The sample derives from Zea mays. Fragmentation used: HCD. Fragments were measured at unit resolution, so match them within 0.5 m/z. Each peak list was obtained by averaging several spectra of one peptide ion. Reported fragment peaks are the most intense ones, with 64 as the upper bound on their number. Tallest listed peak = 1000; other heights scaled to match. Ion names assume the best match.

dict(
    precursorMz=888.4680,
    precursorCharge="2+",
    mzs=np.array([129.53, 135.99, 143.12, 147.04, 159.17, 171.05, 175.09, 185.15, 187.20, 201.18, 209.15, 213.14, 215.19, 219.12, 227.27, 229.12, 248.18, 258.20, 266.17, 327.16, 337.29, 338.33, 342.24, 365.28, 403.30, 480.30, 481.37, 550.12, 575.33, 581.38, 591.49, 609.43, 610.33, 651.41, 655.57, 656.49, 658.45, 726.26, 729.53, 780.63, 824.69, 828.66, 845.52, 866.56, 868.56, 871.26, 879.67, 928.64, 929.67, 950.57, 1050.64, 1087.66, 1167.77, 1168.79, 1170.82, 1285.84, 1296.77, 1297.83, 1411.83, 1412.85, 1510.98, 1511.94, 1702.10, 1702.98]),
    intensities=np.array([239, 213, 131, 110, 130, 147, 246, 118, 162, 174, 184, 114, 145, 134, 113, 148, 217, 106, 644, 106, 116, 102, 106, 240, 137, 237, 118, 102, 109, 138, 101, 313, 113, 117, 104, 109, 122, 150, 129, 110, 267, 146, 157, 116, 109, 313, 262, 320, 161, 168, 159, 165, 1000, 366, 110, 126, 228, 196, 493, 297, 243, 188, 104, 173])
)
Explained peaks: y1 = 175.09, y6 = 658.45, y7 = 729.53, y8 = 828.66, y11 = 1167.77, y12 = 1296.77, y13 = 1411.83, y14 = 1510.98, y15(2+) = 824.69, b3 = 266.17, b4 = 365.28, b5 = 480.30, b6 = 609.43, y2-17 = 215.19, b3-18 = 248.18, a4 = 337.29, a6 = 581.38, parent-18(2+) = 879.67, b6 isotope = 610.33, y11 isotope = 1168.79, y12 isotope = 1297.83, y13 isotope = 1412.85, y14 isotope = 1511.94
Top hit: GAHVDEPELVAALLEGR - confident, 99%
Mods: none; Formula: C77H126N22O26; Monoisotopic mass: 1774.9214 Da; Matched intensity: 52%; Bonds covered: 9 of 16; Stretches of unproven order: G1-A2, P7-L9, A12-G16